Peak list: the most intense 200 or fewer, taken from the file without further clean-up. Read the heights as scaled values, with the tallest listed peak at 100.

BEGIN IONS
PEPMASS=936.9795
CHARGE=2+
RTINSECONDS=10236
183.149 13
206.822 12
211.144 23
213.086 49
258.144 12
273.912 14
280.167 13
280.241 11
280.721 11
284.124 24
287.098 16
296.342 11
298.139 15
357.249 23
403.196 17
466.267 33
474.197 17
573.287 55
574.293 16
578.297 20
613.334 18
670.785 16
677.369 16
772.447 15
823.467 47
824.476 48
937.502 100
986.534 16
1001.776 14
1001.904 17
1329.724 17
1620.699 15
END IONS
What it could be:
1. APDFNGTALYPLFGYVK	90%
Modified residues: none | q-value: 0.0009 | Source protein: Phosphate transport system permease protein PstA (CT0898, Q8KDZ6) | Organism: Chlorobaculum tepidum
Identified fragments: {"466.267": "y_4", "613.334": "y_5", "823.467": "y_7", "986.534": "y_8", "284.124": "b_3", "474.197": "int(PDFN)", "578.297": "int(PLFGY)", "677.369": "int(PLFGYV)", "824.476": "y_7+i"}

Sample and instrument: The sample originates from Chlorobaculum tepidum TLS. Conditions of this sample: material: whole cell lysate; time: 40 hours post incubation. Digestion: trypsin. Fragmented using HCD.